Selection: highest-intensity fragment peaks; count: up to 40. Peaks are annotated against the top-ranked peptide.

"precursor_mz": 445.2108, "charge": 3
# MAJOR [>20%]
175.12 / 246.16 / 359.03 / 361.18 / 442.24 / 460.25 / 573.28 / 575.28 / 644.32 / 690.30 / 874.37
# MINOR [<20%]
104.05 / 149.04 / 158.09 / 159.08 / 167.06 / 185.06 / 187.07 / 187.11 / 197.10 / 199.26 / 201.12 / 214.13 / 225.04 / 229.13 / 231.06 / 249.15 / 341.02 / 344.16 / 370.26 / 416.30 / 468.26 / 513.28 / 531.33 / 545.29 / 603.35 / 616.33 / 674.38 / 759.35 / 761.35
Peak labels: 175.12: y1 +R, 246.16: y2 +A, 361.18: y3 +D, 460.25: y4 +V, 575.28: y5 +D, 690.30: y6 +D, 761.35: y7 +A, 214.13: b2 +GR, 442.24: b4 +LD, 573.28: b5 +M, 644.32: b6 +A, 759.35: b7 +D, 874.37: b8 +D, 158.09: y1-NH3, 229.13: y2-NH3, 344.16: y3-NH3, 197.10: b2-NH3, 545.29: a5, 616.33: a6, 159.08: int. AD-CO, 187.07: int. AD, 231.06: int. DD, 104.05: immonium M
Sequence: GRLDMADDVDAR
Posterior probability: 99%
Also possible: none close
Theoretical neutral mass: 1332.6092 Da
Mass error: +1.0 ppm
Share of listed intensity explained: 75%
Cleavages seen: 9 of 11
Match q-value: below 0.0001
Residues the ladder does not order: G1-R2, L3-D4

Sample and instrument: The analysed material came from Schistosoma mansoni. Experimental condition: material: esophageal fragment; time: adult, 45 days after mouse infection. Protease: trypsin.